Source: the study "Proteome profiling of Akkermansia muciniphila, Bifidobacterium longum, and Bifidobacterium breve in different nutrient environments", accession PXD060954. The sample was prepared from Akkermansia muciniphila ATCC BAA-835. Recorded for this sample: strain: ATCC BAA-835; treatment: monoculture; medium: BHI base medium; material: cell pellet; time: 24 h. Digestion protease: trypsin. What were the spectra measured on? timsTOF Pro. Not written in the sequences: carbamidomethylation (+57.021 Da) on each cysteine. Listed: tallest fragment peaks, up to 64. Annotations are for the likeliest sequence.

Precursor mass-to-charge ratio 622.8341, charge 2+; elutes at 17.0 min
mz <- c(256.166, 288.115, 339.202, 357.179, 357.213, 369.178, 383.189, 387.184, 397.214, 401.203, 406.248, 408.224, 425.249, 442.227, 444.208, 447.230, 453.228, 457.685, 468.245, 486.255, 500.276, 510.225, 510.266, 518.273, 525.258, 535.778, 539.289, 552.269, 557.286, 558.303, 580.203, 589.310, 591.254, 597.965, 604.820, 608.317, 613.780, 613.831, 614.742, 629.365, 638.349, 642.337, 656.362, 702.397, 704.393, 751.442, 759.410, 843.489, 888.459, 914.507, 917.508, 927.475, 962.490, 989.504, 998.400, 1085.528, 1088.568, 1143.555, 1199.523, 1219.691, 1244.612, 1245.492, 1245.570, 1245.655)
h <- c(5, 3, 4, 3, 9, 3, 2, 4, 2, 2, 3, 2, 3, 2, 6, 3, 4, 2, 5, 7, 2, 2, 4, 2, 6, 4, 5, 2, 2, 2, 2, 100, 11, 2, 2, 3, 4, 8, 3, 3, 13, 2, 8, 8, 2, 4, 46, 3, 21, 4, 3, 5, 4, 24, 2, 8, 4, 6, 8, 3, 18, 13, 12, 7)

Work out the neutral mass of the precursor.
1243.654 Da, the result of (m/z minus 1.00728) times 2.

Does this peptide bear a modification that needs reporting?
The answer is no.

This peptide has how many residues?
Its length is 12 residues.

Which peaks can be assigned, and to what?
mz,ion
589.310,y5+
759.410,y7+
989.504,y9+
888.459,y8+
638.349,b7-H2O+
357.213,b4+
702.397,y6+
613.831,p-H2O++
656.362,b7+
486.255,b5+
525.258,b6-H2O+
256.166,b3+
468.245,b5-H2O+
387.184,internal-VTEG
535.778,y10-H2O++
339.202,b4-H2O+
1088.568,y10+
401.203,internal-TEGI

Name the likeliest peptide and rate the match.
GVVTEGIPMVSR
Probability: 0.99

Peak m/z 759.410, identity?
At m/z 759.410: y7+, corresponding to the last 7 residues (GIPMVSR), charge 1+.